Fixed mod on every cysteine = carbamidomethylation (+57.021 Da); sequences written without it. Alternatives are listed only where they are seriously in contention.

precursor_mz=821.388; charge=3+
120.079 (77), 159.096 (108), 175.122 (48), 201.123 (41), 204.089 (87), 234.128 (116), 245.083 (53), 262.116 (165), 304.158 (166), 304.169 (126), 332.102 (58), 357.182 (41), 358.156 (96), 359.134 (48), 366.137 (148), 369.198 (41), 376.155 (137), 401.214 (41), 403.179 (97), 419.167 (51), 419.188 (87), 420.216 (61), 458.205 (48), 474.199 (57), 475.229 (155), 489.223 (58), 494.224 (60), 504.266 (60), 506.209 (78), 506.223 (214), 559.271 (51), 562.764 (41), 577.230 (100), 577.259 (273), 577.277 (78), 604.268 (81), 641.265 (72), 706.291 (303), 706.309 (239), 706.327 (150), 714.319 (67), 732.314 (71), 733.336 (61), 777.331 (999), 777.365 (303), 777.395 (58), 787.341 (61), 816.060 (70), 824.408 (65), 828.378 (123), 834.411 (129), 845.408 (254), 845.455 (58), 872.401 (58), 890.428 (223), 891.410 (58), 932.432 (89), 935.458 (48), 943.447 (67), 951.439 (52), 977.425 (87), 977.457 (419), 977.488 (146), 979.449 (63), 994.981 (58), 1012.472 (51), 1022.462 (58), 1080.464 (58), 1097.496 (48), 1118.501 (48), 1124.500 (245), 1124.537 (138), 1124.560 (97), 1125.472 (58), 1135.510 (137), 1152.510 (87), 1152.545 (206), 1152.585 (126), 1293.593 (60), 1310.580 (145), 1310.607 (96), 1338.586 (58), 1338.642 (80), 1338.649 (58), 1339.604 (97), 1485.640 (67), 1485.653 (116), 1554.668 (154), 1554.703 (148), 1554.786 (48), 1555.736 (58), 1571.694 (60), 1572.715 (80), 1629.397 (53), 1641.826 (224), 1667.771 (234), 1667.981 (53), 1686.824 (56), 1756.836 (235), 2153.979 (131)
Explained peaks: 175.122 is y1; 304.158 is y2; 419.188 is y3; 506.223 is y4; 577.259 is y5; 706.309 is y6; 777.331 is y7; 890.428 is y8; 977.457 is y9; 489.223 is y9^2; 1124.537 is y10; 562.764 is y10^2; 1310.607 is y11; 262.116 is b2; 376.155 is b3; 475.229 is b4; 604.268 is b5; 845.408 is b7; 932.432 is b8; 1152.545 is b10; 1338.586 is b11; 1485.653 is b12; 1572.715 is b13; 1756.836 is b15; 872.401 is y8-H2O; 1293.593 is y11-NH3; 358.156 is b3-H2O; 359.134 is b3-NH3; 458.205 is b4-NH3; 714.319 is b6-H2O; 828.378 is b7-NH3; 1135.510 is b10-NH3; 1554.703 is b13-H2O; 1667.771 is b14-H2O; 234.128 is a2; 201.123 is IS internal; 120.079 is imm F
Putative IDs: {"NFNVEQISGYWFSIAEASDER": "very strong, 99%"}
Modified residues: none | Elemental formula: C110H156N28O37 | Calculated mass: 2461.1186 Da | Share of listed intensity explained: 51% | Bonds covered: 17 of 20 | Taxon: Mus musculus | Order not fixed by the main ion series: N1-F2, Q6-I7, G9-Y10

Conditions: This sample is of Mus musculus origin. Conditions of this sample: material: urine. Cleaved with trypsin. Data were collected on TripleTOF 5600.